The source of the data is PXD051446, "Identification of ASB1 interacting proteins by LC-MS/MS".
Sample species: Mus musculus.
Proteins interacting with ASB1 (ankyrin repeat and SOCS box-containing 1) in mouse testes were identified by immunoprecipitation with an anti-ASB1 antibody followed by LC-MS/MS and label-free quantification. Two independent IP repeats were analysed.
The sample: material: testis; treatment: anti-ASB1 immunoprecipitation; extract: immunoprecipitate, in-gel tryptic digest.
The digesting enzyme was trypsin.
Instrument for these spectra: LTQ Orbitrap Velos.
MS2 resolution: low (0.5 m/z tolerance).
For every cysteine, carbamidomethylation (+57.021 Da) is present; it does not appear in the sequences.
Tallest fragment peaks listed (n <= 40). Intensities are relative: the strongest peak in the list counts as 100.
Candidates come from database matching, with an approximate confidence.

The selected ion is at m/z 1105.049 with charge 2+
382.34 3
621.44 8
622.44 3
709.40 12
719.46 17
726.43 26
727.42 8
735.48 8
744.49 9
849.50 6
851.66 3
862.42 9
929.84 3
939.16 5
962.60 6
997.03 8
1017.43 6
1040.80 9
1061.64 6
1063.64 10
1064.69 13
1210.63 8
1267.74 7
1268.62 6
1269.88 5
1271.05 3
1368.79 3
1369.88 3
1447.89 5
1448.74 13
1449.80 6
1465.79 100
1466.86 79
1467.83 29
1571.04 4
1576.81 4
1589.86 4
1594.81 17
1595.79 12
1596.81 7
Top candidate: ESVGNKEPTGFTLNNPSYVR
How sure: almost certain
Modifications: none; Molecular formula: C96H149N27O33; Theoretical neutral mass: 2208.0811 Da; Backbone bonds with an ion: 13 of 19; Observed mass: 2208.083 Da; Order not shown by the fragments: V3-N5, P16-R20
Peak assignments: y5+ at 621.44; y6+ at 735.48; y7+ at 849.50; y8+ at 962.60; y9+ at 1063.64; y10+ at 1210.63; y11+ at 1267.74; y12+ at 1368.79; y13+ at 1465.79; y14+ at 1594.81; y15++ at 862.42; y18++ at 997.03; y19++ at 1040.80; b7+ at 744.49; y13-H2O+ at 1447.89; y13-NH3+ at 1448.74; y14-H2O+ at 1576.81; b7-H2O+ at 726.43; y5+ 13C at 622.44; y11+ 13C at 1268.62; y12+ 13C at 1369.88; y13-NH3+ 13C at 1449.80; y13+ 13C at 1466.86; y14+ 13C at 1595.79